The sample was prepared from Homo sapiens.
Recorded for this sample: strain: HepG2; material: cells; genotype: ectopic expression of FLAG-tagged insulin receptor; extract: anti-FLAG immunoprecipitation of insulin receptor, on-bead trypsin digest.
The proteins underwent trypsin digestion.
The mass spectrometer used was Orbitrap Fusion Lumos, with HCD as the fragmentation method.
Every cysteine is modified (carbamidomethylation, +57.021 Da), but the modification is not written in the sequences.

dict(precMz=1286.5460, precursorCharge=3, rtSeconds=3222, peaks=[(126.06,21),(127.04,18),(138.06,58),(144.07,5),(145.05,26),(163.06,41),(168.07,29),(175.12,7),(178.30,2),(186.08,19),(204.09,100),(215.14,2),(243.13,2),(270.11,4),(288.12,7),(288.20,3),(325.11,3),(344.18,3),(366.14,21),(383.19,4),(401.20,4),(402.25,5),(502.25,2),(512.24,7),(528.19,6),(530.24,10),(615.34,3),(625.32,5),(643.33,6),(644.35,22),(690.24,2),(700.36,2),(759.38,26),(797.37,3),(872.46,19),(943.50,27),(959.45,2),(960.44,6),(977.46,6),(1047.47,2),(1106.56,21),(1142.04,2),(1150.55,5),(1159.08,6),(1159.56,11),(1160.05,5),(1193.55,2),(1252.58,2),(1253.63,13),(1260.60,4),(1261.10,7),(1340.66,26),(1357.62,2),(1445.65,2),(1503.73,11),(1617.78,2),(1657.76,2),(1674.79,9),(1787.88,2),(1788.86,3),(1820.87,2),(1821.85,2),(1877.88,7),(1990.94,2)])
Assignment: unidentified